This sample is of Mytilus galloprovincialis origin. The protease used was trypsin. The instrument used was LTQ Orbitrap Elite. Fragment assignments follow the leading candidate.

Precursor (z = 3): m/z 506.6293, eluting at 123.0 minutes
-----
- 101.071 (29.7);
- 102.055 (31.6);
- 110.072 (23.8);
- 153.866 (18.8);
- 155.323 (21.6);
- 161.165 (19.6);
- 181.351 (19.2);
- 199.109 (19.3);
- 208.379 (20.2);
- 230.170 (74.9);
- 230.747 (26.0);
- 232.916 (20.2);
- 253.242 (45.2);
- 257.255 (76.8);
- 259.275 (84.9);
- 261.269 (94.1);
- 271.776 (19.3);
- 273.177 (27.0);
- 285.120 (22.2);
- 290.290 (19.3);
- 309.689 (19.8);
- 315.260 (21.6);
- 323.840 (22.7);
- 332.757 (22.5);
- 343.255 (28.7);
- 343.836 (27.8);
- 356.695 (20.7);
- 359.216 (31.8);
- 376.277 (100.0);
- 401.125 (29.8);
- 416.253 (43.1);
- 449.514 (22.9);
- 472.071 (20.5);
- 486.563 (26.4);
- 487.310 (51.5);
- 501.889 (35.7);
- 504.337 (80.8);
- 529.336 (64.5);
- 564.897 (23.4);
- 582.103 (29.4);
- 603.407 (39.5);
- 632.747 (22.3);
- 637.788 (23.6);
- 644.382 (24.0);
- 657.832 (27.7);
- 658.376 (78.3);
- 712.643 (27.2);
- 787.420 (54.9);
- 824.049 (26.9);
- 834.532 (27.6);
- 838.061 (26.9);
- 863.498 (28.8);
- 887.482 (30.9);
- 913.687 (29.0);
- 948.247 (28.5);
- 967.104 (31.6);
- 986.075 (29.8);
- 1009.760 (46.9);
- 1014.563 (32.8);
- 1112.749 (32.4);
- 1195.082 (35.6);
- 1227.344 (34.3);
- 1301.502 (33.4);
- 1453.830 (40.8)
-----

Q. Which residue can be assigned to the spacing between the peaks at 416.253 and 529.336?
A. Observed 113.083, residue mass 113.084, matched to leucine or isoleucine (L/I).

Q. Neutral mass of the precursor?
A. Computed: 1516.866 Da. Method: (m/z − 1.00728) × 3.

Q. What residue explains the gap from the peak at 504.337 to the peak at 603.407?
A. Measured gap 99.070 versus residue mass 99.068: a match to valine (V).

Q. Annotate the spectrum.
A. {"y1": 376.277, "y2": 504.337, "y3": 603.407, "b1": 416.253, "b2": 529.336, "b3": 658.376, "b4": 787.420, "b6": 1014.563, "y2-NH3": 487.310, "immonium Q": 101.071, "immonium E": 102.055, "cleaved tag": 230.170}

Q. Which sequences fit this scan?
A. [TMT6plex]-WLEEQVQK[TMT6plex], 99%

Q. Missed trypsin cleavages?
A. There are none.

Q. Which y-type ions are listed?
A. y1, y2 and y3.

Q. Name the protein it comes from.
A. U1 small nuclear ribonucleoprotein C (MGAL_10B028598, A0A8B6DKA4), residues 40 to 47.